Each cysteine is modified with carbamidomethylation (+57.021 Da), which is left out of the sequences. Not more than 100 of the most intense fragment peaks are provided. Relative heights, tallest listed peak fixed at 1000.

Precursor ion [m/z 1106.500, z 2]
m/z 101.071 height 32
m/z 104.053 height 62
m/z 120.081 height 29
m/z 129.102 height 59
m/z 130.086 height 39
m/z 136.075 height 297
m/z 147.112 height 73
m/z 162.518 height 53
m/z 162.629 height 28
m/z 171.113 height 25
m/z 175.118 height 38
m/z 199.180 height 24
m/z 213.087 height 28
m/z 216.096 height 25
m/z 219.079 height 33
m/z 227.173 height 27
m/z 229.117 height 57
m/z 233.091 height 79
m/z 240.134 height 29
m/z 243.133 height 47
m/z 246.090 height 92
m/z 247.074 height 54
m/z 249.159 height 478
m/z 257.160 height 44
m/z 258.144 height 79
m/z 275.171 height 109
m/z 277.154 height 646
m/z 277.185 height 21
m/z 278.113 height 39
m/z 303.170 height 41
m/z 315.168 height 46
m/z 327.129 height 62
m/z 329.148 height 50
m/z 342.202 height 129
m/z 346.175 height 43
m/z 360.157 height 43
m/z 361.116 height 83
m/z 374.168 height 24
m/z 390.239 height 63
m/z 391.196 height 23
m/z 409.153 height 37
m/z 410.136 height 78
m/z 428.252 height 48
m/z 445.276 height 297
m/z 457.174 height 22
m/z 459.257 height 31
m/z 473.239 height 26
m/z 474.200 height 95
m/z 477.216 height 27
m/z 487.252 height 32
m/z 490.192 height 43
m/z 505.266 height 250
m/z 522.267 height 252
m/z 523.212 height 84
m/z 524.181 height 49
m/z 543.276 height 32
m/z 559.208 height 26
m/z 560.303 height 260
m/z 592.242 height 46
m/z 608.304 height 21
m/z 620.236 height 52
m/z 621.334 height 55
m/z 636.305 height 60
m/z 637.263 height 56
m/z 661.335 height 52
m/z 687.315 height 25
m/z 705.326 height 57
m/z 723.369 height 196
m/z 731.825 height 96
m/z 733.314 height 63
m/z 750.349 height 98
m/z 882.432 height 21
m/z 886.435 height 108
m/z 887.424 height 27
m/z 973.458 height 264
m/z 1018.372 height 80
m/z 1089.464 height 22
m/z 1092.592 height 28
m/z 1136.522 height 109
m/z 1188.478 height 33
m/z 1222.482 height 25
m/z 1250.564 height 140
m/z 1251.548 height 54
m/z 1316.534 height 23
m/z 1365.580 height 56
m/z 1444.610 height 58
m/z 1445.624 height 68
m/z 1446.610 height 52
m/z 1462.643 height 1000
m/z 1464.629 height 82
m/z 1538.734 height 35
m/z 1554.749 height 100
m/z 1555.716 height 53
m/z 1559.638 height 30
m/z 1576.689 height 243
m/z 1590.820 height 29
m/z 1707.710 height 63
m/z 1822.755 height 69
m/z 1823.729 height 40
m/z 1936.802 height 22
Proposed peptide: YLLDMNPDNYSYYDGLQK [0.99]
PTMs: none | Theoretical neutral mass: 2210.9830 Da | Cleavages seen: 15 of 17 | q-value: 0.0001 | Protein match: Uncharacterized protein (AXG93_1865s1270, A0A176WGR3) | Location: 315-332 | Organism: Marchantia polymorpha | Residues the ladder does not order: Y1-L2, G15-L16
Peak labels: 101.07 (imm. Q); 104.05 (imm. M); 129.10 (y1-H2O); 130.09 (y1-NH3); 136.08 (imm. Y); 147.11 (y1); 171.11 (internal GL); 199.18 (internal LL-CO); 213.09 (internal PD); 219.08 (internal DM-CO); 227.17 (internal LL); 229.12 (internal LD); 246.09 (internal MN); 247.07 (internal DM); 249.16 (a2); 257.16 (y2-H2O); 258.14 (y2-NH3); 275.17 (y2); 277.15 (b2); 278.11 (internal NY); 327.13 (internal NPD); 342.20 (internal LLD); 360.16 (internal LDM); 361.12 (internal DMN); 390.24 (b3); 428.25 (y4-NH3); 445.28 (y4); 473.24 (internal LLDM); 474.20 (internal LDMN); 487.25 (b4-H2O); 490.19 (internal PDNY); 505.27 (b4); 543.28 (y5-NH3); 560.30 (y5); 636.31 (b5); 723.37 (y6); 731.83 (y12++); 733.31 (b6-NH3); 750.35 (b6); 886.44 (y7); 973.46 (y8); 1136.52 (y9); 1250.56 (y10); 1365.58 (y11); 1445.62 (y12-NH3); 1462.64 (y12); 1576.69 (y13); 1707.71 (y14); 1822.76 (y15)

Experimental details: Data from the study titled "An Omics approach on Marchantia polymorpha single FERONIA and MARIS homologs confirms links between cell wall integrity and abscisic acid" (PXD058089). Sampled organism(s): Marchantia polymorpha. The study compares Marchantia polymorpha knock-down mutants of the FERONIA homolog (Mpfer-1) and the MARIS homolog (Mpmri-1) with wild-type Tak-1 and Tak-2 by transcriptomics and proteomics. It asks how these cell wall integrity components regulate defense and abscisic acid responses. The sample: run type: fraction series; material: thallus with rhizoids; pooled conditions: Tak-1, Tak-2, Mpfer-1, Mpmri-1; extract: strong cation exchange fractionation; fraction: SCX fraction 6. Peptides were produced with trypsin as the protease. The fragmentation method was HCD, and the measurements were made on Q Exactive Plus.